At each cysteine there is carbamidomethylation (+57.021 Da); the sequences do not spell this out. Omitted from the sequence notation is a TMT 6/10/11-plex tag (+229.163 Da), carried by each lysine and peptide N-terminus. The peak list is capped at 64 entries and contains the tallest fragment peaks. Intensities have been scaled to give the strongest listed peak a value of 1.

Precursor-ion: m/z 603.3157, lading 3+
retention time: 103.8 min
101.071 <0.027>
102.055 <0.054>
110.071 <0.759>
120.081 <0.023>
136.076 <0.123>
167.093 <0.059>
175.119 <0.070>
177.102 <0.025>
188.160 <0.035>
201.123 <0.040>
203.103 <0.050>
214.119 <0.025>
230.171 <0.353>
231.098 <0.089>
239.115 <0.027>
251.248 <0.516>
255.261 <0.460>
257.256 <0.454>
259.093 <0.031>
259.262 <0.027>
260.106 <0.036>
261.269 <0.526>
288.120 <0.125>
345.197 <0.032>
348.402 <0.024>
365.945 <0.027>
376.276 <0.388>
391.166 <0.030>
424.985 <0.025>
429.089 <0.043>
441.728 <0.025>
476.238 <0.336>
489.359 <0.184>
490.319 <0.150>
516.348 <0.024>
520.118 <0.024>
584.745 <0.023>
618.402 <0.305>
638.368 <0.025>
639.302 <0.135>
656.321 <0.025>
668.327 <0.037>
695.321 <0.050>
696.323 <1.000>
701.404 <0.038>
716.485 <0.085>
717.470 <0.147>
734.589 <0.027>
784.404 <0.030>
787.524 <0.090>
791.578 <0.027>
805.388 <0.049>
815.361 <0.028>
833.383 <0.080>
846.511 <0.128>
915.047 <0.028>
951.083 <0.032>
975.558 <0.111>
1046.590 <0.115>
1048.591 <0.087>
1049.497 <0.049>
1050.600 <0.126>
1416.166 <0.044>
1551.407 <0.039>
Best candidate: MDYGHEEVELK
Assignment confidence: very high, 99%
Also possible: none in contention
Modifications: only the fixed ones
Elemental formula: C74[13C]8H128N16[15N]2O25S
Theoretical neutral mass: 1806.9228 Da
Intensity explained: 52%
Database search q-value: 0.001
Protein match: Glutamate synthase (NADPH/NADH) (MGAL_10B036620, A0A8B6CAD4)
Location: 591-601
Residues the ladder does not order: M1-D2
Ion assignments: 102.06: E immonium | 110.07: H immonium | 136.08: Y immonium | 230.17: tag ion | 231.10: int. EE-CO | 259.09: int. EE | 376.28: y1 | 476.24: b2 | 489.36: y2 | 618.40: y3 | 639.30: b3 | 668.33: a4 | 696.32: b4 | 717.47: y4 | 805.39: a5 | 833.38: b5 | 846.51: y5 | 975.56: y6

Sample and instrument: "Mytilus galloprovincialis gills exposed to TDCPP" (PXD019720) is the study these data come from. This one is from Mytilus galloprovincialis. Sample details: run type: fraction series; material: gills; mixed conditions: control, solvent control (acetone) and TDCPP 10 µg/L at 7 and 28 days; extract: high pH reversed-phase peptide fraction; fraction: fraction 2. The enzyme used for digestion was trypsin. Mass spectrometer used: LTQ Orbitrap Elite.